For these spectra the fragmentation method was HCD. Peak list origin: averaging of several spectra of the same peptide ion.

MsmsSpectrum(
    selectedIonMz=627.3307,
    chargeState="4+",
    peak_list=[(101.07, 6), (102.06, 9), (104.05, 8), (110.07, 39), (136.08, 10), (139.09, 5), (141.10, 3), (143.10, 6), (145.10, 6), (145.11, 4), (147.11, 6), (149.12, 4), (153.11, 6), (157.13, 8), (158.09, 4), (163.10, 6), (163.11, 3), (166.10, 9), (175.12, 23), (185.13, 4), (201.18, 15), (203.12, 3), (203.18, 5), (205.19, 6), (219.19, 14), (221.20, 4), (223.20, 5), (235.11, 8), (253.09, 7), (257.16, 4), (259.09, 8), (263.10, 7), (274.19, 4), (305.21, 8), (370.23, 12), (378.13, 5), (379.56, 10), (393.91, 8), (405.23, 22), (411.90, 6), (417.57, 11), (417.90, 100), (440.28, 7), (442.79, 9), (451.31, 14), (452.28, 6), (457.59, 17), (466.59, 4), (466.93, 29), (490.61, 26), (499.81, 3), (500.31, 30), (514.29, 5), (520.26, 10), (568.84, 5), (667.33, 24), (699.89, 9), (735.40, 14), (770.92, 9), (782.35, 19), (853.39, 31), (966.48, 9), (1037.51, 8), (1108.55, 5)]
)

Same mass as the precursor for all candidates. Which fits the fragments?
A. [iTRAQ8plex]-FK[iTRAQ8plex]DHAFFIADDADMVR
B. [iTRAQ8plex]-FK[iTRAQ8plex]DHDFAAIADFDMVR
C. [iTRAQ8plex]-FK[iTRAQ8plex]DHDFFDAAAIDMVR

Candidate B.

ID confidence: 99%
Fragment assignments: 175.12 y1, 274.19 y2, 405.23 y3, 203.12 y3++, 520.26 y4, 667.33 y5, 782.35 y6, 853.39 y7, 966.48 y8, 1037.51 y9, 1108.55 y10, 452.28 b1, 442.79 b2++, 500.31 b3++, 568.84 b4++, 379.56 b4+++, 417.90 b5+++, 699.89 b6++, 466.93 b6+++, 735.40 b7++, 490.61 b7+++, 770.92 b8++, 514.29 b8+++, 158.09 y1-NH3, 257.16 y2-NH3, 157.13 internal AI-CO, 185.13 internal AI, 235.11 internal DF-CO, 253.09 internal DH, 263.10 internal DF, 378.13 internal DFD, 104.05 imm M, 110.07 imm H, 305.21 cleaved tag